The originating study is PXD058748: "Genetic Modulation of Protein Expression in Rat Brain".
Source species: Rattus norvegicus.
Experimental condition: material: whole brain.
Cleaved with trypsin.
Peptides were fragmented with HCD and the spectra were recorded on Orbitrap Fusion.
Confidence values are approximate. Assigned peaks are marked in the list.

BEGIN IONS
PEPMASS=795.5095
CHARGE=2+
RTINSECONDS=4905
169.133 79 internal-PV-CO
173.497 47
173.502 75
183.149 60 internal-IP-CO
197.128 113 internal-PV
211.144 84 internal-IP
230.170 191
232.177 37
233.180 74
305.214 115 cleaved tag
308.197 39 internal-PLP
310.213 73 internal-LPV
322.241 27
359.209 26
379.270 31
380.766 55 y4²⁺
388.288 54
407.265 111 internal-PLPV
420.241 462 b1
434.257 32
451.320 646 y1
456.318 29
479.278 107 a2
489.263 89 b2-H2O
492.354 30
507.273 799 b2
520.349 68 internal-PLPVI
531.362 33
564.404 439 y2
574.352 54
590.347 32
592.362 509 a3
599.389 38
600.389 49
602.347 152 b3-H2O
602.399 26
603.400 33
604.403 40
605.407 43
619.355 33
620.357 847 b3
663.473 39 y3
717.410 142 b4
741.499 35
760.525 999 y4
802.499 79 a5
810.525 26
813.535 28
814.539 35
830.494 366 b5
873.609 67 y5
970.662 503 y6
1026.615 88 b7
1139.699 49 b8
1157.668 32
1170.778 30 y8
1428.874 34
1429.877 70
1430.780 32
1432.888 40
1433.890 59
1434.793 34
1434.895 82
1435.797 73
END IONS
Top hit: (+304.21)-DSIPLPVIK(+304.21), high, 99%
PTMs: a TMTpro tag on the N-terminus and a TMTpro tag on K9 | Elemental formula: C62[13C]14H130N12[15N]4O19 | Theoretical neutral mass: 1589.0049 Da | Error: -0.3 ppm | Intensity explained: 82% | Cleavages seen: 8 of 8 | Protein: Ral GTPase-activating protein subunit beta (Ralgapb, P86410) | Position in protein: 102-110 | Organism: Rattus norvegicus | Measured neutral mass: 1589.004 Da | Order taken from the database: none